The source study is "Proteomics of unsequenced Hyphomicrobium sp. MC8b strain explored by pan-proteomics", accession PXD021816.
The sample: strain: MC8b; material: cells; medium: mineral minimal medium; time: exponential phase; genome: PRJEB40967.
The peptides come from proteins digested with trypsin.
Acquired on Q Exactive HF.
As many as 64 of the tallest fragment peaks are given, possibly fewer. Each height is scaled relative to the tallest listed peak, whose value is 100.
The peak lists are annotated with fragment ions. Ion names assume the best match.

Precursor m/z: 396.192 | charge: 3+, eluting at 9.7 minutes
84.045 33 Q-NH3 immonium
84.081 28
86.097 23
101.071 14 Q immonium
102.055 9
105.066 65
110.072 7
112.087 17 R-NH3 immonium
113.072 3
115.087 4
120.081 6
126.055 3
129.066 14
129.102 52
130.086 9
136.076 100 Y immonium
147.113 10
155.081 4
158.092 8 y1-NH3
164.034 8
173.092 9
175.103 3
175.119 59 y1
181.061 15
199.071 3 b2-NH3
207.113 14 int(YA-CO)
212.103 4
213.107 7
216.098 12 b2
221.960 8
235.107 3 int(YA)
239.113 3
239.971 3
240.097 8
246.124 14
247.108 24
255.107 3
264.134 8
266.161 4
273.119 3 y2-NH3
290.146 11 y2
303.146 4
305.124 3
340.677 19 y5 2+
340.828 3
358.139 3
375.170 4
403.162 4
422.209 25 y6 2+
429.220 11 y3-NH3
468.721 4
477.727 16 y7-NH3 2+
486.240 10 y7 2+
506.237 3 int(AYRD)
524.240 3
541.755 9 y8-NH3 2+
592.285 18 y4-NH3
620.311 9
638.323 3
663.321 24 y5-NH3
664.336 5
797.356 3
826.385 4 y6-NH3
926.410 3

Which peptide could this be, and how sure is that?
* SQQYAYRDR [very strong, 99%]

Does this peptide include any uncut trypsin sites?
Cleavage was missed after R7, for a total of 1.

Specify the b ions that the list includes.
b2.

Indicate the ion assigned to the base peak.
The identity of the m/z 136.076 peak is Y immonium: the immonium ion of tyrosine.

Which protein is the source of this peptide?
Large ribosomal subunit protein bL20 (rplT, A0A1I7MUA9, Hyphomicrobium facile), residues 42 to 50.